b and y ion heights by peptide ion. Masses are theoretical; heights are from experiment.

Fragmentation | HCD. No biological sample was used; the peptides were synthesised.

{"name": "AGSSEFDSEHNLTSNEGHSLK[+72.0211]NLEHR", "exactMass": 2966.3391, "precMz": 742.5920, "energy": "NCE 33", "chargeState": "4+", "mass_to_charge": [129.066, 175.119, 216.098, 303.130, 312.178, 432.173, 434.735, 441.220, 534.793, 554.305, 579.241, 603.323, 631.834, 640.989, 668.347, 686.675, 688.292, 696.355, 729.689, 753.376, 758.700, 796.892, 797.042, 846.065, 847.416, 868.464, 889.079, 903.958, 918.090, 947.101, 960.980, 966.108, 981.548, 1029.509, 1068.580, 1094.031, 1137.547, 1161.444, 1195.060, 1205.639, 1262.660, 1268.594, 1274.528, 1333.115, 1391.703, 1505.745, 1592.778, 1693.825], "RelativeIntensity": [561, 497, 285, 26, 717, 487, 30, 220, 147, 102, 32, 263, 350, 17, 405, 289, 58, 101, 30, 194, 330, 431, 440, 1000, 726, 496, 502, 420, 521, 360, 680, 375, 431, 463, 944, 96, 204, 30, 171, 108, 171, 85, 34, 26, 30, 29, 39, 43], "annotation": ["b2", "y1", "b3", "b4", "y2", "b5", "y6++", "y3", "y8++", "y4", "b6", "y9++", "y10++", "y16+++", "y5", "y17+++", "b13++", "y11++", "y18+++", "y12++", "y19+++", "y13++", "y20+++", "y21+++", "y14++", "y6", "y22+++", "y15++", "y23+++", "y24+++", "y16++", "y25+++", "y7", "y17++", "y8", "y18++", "y19++", "b11", "y20++", "y9", "y10", "y21++", "b12", "y22++", "y11", "y12", "y13", "y14"]}

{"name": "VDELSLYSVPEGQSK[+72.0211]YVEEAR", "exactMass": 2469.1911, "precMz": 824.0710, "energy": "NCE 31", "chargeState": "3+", "mass_to_charge": [175.119, 188.103, 215.103, 246.156, 344.145, 375.199, 457.229, 483.748, 504.241, 544.261, 603.310, 657.345, 684.326, 732.852, 766.373, 782.386, 852.920, 907.434, 907.441, 934.452, 966.489, 1006.509, 1007.492, 1053.521, 1064.034, 1181.580, 1232.604, 1238.601, 1367.644, 1464.697], "RelativeIntensity": [671, 79, 214, 253, 333, 251, 125, 44, 337, 151, 352, 68, 105, 1000, 434, 81, 87, 90, 90, 8, 131, 23, 110, 371, 49, 46, 36, 350, 27, 161], "annotation": ["y1", "y3++", "b2", "y2", "b3", "y3", "b4", "y7++", "y4", "b5", "y5", "b6", "y11++", "y12++", "y6", "y13++", "b15++", "y15++", "b8", "b16++", "y7", "b9", "y17++", "y8", "y18++", "y9", "b11", "y10", "y11", "y12"]}

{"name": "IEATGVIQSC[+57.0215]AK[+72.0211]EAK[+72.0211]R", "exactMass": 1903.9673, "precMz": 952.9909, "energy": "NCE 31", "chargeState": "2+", "mass_to_charge": [175.119, 243.134, 314.171, 375.235, 415.219, 446.272, 472.240, 571.309, 575.315, 665.837, 684.393, 765.877, 775.431, 831.928, 846.468, 899.483, 1330.667, 1334.673, 1490.763, 1530.747], "RelativeIntensity": [1000, 911, 736, 290, 230, 406, 160, 365, 387, 33, 53, 43, 350, 111, 219, 210, 37, 125, 197, 163], "annotation": ["y1", "b2", "b3", "y2", "b4", "y3", "b5", "b6", "y4", "b12++", "b7", "b14++", "y5", "y14++", "y6", "b9", "b12", "y10", "y12", "b14"]}

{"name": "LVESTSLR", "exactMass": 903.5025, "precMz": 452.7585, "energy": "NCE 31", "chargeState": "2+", "mass_to_charge": [175.119, 213.160, 238.645, 282.161, 288.203, 342.202, 375.235, 396.217, 476.283, 530.282, 563.315, 617.314, 692.357, 730.398, 791.426], "RelativeIntensity": [91, 273, 7, 8, 31, 27, 52, 21, 61, 17, 259, 1, 1000, 2, 143], "annotation": ["y1", "b2", "y4++", "y5++", "y2", "b3", "y3", "y7++", "y4", "b5", "y5", "b6", "y6", "b7", "y7"]}